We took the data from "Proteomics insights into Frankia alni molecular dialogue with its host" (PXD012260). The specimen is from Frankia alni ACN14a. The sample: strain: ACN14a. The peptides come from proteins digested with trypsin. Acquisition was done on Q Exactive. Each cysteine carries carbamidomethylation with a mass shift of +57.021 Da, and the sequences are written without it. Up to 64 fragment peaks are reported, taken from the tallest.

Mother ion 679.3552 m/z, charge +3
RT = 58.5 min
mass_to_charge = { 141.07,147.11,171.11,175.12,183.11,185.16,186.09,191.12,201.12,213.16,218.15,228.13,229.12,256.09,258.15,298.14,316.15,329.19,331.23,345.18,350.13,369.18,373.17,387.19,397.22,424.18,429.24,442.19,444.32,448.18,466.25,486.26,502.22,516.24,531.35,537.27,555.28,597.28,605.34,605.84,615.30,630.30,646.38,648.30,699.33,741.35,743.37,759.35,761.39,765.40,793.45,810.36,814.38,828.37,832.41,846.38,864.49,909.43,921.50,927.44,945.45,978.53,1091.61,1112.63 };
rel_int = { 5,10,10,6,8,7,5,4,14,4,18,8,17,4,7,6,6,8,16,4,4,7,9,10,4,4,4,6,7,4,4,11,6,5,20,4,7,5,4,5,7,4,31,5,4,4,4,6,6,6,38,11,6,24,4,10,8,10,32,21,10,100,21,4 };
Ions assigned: 978.53: y10, 793.45: y7, 921.50: y9, 646.38: y6, 828.37: b9-H2O, 927.44: b10-H2O, 1091.61: y11, 531.35: y5, 218.15: y2, 229.12: b2, 331.23: y3, 201.12: a2, 486.26: b5, 171.11: IG internal, 945.45: b10, 846.38: b9, 147.11: y1, 387.19: b4, 373.17: DTGV internal, 228.13: IGG internal, 615.30: b6, 185.16: VI-CO internal, 444.32: y4, 258.15: TGV internal, 369.18: b4-H2O, 316.15: VES internal, 759.35: b8, 298.14: VES-H2O internal, 597.28: b6-H2O, 186.09: GGA internal, 741.35: b8-H2O, 429.24: DSLL internal, 397.22: y7^2+, 350.13: FDS internal, 213.16: VI internal
Peptide candidates:
1. LDTGVESGSVIGGAFDSLLAK: 99%
Molecular formula: C89H146N22O32 | Calculated mass: 2035.0474 Da | Intensity explained: 76% | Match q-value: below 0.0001 | Protein match: biotin carboxylase (accC, Q0RRE8) | Protein's organism: Frankia alni